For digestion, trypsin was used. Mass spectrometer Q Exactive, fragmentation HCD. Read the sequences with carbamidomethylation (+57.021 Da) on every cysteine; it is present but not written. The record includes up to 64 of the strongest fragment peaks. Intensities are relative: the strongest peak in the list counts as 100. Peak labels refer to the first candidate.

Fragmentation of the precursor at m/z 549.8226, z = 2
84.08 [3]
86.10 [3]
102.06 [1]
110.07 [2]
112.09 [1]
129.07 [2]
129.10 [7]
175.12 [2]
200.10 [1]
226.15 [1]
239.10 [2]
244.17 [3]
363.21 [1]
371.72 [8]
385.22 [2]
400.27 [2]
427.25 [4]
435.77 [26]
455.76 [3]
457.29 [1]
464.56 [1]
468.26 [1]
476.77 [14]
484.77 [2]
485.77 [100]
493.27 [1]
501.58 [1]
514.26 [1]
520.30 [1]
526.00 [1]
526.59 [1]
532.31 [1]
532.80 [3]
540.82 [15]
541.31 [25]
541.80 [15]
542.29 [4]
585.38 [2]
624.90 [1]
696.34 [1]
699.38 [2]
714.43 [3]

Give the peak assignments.
y3 = 400.27, y5 = 585.38, y6 = 714.43, y7^2+ = 435.77, y8^2+ = 493.27, b3 = 385.22, b4 = 514.26, b6 = 699.38, b8^2+ = 476.77, y1-18 = 129.10, y7-17^2+ = 427.25, y8-17^2+ = 484.77, b8-17^2+ = 468.26, prec-18^2+ = 540.82, prec-17^2+ = 541.31, immonium K-17 = 84.08, immonium L/I = 86.10, immonium E = 102.06, immonium R-17 = 112.09

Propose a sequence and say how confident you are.
1. IDREGKPRK, secure, 98%

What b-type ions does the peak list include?
b3, b4, b6 and b8.